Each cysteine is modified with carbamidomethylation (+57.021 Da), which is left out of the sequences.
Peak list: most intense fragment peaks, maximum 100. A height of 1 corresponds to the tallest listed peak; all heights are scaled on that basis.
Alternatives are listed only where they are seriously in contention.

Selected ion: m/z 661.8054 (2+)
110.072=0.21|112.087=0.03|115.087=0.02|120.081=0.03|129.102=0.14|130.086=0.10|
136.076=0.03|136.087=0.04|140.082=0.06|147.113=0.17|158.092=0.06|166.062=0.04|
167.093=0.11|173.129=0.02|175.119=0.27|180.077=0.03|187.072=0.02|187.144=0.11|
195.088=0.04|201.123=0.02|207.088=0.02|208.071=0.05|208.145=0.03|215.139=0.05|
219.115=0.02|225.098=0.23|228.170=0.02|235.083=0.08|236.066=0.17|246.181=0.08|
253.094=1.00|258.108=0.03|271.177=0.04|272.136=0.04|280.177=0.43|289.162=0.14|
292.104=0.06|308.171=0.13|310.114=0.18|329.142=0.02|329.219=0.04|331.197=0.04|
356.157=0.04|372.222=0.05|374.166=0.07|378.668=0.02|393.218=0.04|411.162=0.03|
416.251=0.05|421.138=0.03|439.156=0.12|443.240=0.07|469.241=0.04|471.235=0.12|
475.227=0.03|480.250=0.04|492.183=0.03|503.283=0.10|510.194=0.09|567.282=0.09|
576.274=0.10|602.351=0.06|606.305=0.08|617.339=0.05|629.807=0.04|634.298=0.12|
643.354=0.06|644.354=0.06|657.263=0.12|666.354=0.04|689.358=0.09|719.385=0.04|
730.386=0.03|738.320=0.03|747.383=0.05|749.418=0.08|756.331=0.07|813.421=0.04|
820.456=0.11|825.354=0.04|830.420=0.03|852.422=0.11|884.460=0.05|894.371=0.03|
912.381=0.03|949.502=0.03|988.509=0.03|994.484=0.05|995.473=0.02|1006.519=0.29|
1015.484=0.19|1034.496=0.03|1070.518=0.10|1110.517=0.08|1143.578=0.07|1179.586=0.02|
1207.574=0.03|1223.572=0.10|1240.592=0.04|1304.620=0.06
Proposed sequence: DHGEAFVSSM[Oxidation]VK (0.99)
Precursor error: -0.8 ppm
Bonds covered: 11 of 11
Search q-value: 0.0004
Observed mass: 1321.596 Da
Ion assignments:
| m/z | ion |
|---|---|
| 253.094 | b2 |
| 1006.519 | y10-CH4SO |
| 225.098 | a2 |
| 110.072 | imm H |
| 310.114 | b3 |
| 147.113 | y1 |
| 129.102 | y1-H2O |
| 657.263 | b6 |
| 439.156 | b4 |
| 820.456 | y8-CH4SO |
| 1070.518 | y10 |
| 130.086 | y1-NH3 |
| 503.283 | y5-CH4SO |
| 510.194 | b5 |
| 567.282 | y5 |
| 235.083 | b2-H2O |
| 246.181 | y2 |
| 749.418 | y7-CH4SO |
| 1143.578 | y11-CH4SO |
| 756.331 | b7 |
| 602.351 | y6-CH4SO |
| 292.104 | b3-H2O |
| 884.460 | y8 |
| 416.251 | y4-CH4SO |
| 666.354 | y6 |
| 813.421 | y7 |
| 329.219 | y3-CH4SO |
| 393.218 | y3 |
| 629.807 | precursor-CH4SO^2 |
| 825.354 | b8-H2O |
| 480.250 | y4 |
| 258.108 | int(GEA) |
| 411.162 | a4 |
| 120.081 | imm F |
| 1207.574 | y11 |
| 949.502 | y9-CH4SO |
| 912.381 | b9-H2O |
| 492.183 | b5-H2O |
| 738.320 | b7-H2O |
| 995.473 | y9-H2O |
| 228.170 | y2-H2O |
| 378.668 | b7^2 |

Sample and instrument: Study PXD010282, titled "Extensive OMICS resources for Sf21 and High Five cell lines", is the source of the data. The study's record names Spodoptera frugiperda and Trichoplusia ni. Conditions of this sample: strain: Sf21; material: cells; extract: tryptic peptides, high pH reversed-phase prefractionated; method: MaxQuant Andromeda peak list, HCD FTMS. The sample was digested using trypsin. Multiply charged fragments may be listed at their singly charged m/z, since the data were charge-deconvoluted.